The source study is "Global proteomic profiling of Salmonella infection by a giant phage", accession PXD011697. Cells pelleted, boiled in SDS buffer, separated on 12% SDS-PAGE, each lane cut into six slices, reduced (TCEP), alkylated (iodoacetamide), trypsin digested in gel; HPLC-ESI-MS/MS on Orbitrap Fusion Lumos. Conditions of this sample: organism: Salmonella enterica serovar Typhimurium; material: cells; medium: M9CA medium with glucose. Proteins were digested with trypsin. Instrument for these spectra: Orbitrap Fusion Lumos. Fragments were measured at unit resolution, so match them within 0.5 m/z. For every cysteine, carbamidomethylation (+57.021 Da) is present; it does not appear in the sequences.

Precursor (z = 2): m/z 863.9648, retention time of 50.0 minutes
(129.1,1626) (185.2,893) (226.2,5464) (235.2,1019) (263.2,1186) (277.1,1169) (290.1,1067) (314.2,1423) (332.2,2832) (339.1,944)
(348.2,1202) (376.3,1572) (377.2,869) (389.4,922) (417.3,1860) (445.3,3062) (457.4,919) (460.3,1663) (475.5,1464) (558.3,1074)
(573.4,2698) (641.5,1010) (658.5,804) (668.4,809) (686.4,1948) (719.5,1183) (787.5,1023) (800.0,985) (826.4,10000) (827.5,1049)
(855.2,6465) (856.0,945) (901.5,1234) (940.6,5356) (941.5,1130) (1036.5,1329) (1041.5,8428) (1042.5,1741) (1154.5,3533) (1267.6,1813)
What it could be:
1. KPSFLITNPGSQQGPR: 99%
PTMs: none
Chemical formula: C76H123N23O23
Calculated monoisotopic mass: 1725.9162 Da
Share of listed intensity explained: 67%
Bonds covered: 8 of 15
Neutral mass: 1725.915 Da
Identified fragments: 226.2 b2+, 457.4 y4+, 460.3 b4+, 573.4 b5+, 658.5 a6+, 668.4 b6-H2O+, 686.4 b6+, 787.5 b7+, 800.0 y15++, 826.4 y8+, 827.5 y8+ isotope, 855.2 prec-H2O++, 901.5 b8+, 940.6 y9+, 941.5 y9+ isotope, 1041.5 y10+, 1042.5 y10+ isotope, 1154.5 y11+, 1267.6 y12+